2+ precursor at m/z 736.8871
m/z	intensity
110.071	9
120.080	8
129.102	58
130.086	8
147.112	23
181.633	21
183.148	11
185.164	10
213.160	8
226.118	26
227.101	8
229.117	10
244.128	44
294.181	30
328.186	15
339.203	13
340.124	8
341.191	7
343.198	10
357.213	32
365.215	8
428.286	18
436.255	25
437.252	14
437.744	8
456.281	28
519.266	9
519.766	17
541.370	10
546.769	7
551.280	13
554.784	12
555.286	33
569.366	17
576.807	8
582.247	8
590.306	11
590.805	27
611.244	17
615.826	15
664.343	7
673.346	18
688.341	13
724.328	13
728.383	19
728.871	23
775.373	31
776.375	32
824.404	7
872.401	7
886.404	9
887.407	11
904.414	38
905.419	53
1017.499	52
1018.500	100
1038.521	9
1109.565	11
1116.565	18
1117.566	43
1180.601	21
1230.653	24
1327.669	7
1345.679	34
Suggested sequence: KDLVIESHDAAFK
Reliability: 0.99
PTMs: none | Calculated monoisotopic mass: 1471.7671 Da | Bond coverage: 11 of 12 | Observed mass: 1471.760 Da | Stretches of unproven order: K1-D2
Matched peaks: 129.10 = y1-H2O | 1017.50 = y9 | 244.13 = b2 | 904.41 = y8 | 357.21 = b3 | 775.37 = y7 | 294.18 = y2 | 456.28 = b4 | 226.12 = b2-H2O | 436.26 = y4 | 147.11 = y1 | 728.38 = precursor-NH3(2+) | 428.29 = a4 | 1116.57 = y10 | 569.37 = b5 | 328.19 = int(DLV) | 688.34 = y6 | 339.20 = b3-H2O | 551.28 = y5 | 554.78 = b10(2+) | 590.31 = b11(2+) | 229.12 = int(DL) | 185.16 = int(LV-CO) | 541.37 = a5 | 519.27 = b9(2+) | 886.40 = y8-H2O | 110.07 = Imm-H | 213.16 = int(LV) | 120.08 = Imm-F | 340.12 = int(SHD) | 227.10 = b2-NH3 | 130.09 = y1-NH3 | 365.22 = y3 | 341.19 = b6-NH3(2+)

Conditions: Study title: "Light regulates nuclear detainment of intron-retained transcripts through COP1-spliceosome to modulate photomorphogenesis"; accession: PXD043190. Origin (species): Arabidopsis thaliana. Recorded for this sample: genotype: DCS3 overexpression (HA tag); treatment: immunoprecipitation bait DCS3 (HA tag). The digesting enzyme was trypsin. The fragmentation method was HCD, and the measurements were made on Orbitrap Fusion.